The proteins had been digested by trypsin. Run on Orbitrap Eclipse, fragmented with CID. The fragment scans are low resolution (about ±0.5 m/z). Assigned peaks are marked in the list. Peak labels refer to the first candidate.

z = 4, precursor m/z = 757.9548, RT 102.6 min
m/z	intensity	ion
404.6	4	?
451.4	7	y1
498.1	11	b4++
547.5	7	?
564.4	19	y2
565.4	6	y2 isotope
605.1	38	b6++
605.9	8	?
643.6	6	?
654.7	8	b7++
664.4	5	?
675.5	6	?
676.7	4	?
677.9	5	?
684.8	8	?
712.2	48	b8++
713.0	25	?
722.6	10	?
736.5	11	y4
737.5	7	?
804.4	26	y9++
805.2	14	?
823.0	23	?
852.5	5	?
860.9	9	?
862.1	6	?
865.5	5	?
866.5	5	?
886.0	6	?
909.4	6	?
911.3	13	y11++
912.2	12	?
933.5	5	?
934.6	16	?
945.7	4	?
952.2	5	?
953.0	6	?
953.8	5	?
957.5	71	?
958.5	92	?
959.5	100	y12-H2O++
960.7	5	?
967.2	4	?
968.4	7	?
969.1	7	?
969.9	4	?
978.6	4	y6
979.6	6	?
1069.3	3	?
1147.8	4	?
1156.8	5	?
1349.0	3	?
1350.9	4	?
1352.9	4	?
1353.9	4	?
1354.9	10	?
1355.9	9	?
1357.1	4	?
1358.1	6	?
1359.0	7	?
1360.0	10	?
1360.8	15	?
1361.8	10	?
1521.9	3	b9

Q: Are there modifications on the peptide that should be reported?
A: Reportable modification: yes; a TMTpro tag on the N-terminus, a TMTpro tag on K2, a TMTpro tag on K11 and a TMTpro tag on K17.

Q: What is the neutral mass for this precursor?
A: Applying (m/z − 1.00728) × 4 yields 3027.790 Da.

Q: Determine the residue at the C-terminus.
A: K = lysine.

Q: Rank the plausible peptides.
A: [+304.2071]-AK[+304.2071]GEVDVDVPK[+304.2071]LEGDLK[+304.2071], very high

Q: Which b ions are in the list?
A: b4, b6, b7, b8 and b9.

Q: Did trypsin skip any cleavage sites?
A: Yes: after K2 and K11 (2 in all).

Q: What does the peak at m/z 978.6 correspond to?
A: m/z: 978.6 | Ion: y6 | Description: the last 6 residues (LEGDLK), charge 1+

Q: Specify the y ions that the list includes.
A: y1, y2, y4, y6, y9 and y11.